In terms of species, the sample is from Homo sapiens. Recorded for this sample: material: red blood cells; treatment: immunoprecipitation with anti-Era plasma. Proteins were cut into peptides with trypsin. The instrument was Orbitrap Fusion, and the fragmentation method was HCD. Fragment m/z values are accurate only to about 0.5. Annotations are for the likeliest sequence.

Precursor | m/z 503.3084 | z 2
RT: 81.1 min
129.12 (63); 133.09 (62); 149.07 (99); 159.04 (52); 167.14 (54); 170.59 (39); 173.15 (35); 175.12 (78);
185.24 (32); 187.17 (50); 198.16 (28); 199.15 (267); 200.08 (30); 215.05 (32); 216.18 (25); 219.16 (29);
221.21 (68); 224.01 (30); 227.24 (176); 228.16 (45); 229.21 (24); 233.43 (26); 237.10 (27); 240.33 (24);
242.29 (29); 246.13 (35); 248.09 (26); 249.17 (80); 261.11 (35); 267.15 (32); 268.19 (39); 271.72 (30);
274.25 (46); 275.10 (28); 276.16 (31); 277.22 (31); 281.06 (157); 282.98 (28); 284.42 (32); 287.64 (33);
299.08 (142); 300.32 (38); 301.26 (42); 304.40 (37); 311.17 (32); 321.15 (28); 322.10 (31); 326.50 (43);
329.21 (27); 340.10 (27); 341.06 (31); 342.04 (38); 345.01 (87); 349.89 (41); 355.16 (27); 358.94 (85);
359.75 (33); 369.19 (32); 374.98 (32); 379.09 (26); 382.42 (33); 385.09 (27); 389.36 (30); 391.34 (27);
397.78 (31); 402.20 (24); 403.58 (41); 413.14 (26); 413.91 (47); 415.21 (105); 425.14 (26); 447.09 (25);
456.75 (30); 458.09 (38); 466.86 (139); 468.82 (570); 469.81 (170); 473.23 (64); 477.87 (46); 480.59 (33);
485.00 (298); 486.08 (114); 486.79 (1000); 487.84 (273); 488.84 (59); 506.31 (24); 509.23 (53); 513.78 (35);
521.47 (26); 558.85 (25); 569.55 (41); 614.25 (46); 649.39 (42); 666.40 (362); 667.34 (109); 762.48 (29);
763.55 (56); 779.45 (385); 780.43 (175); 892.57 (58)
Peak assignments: y1 175.12 | y6 666.40 | y7 779.45 | y8 892.57 | b2 227.24 | a2 199.15 | y6 isotope 667.34 | y7 isotope 780.43
Peptide: LLIYGASIR
How sure: likely, 65%